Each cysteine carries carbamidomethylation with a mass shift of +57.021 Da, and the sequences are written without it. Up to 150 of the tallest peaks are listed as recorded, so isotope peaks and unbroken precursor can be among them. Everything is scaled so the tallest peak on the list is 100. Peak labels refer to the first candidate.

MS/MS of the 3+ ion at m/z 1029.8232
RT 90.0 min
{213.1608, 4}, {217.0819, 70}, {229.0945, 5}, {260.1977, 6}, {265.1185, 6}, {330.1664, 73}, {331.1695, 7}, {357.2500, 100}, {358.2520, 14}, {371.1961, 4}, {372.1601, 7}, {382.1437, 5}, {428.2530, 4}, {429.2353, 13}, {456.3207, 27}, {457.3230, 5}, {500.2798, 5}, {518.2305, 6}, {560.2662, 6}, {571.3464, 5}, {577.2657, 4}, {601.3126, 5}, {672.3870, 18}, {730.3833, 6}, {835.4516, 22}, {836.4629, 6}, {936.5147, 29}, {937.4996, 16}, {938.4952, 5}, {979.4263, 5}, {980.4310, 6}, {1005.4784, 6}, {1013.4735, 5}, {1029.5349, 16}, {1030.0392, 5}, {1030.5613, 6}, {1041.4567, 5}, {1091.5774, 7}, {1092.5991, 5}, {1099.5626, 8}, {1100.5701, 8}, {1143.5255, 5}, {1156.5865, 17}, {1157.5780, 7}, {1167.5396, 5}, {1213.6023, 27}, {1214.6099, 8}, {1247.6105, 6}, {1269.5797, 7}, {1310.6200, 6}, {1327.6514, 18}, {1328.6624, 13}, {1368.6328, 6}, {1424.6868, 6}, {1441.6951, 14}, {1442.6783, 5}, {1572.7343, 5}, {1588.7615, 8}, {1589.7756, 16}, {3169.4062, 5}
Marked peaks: 260.1977 y2, 357.2500 y3, 456.3207 y4, 571.3464 y5, 672.3870 y6, 835.4516 y7, 936.5147 y8, 1099.5626 y9, 1156.5865 y10, 1213.6023 y11, 1327.6514 y12, 1441.6951 y13, 1588.7615 y14, 217.0819 b2, 330.1664 b3, 429.2353 b4, 500.2798 b5, 601.3126 b6, 1005.4784 b9, 1310.6200 y12-17, 1424.6868 y13-17, 730.3833 b7-18, 1247.6105 b11-18, 213.1608 int. LV, 229.0945 int. NN, 265.1185 int. YT, 382.1437 int. M(ox)YA, 518.2305 int. QELM(ox), 331.1695 b3 M+1, 358.2520 y3 M+1, 457.3230 y4 M+1, 1100.5701 y9 M+1, 1214.6099 y11 M+1, 1328.6624 y12 M+1
Assignment: SELVATFQELM(ox)YAFNNGGYTYTDVPIK
Reliability: 0.99
Mods: oxidation on M11; Monoisotopic mass: 3086.4583 Da; Protein: Vitellogenin domain-containing protein (DPMN_192633, A0A9D4BFA6); Measured neutral mass: 3086.448 Da; Order not fixed by the main ion series: S1-E2, F7-E9, L10-A13, I26-K27

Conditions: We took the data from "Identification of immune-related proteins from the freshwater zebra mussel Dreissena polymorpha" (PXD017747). organism=Dreissena polymorpha. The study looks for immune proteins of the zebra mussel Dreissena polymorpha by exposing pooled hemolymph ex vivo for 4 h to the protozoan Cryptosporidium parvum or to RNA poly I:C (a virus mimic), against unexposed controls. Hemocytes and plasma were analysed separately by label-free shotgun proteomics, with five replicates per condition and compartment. The proteins underwent trypsin digestion. Instrument of acquisition: Q Exactive HF.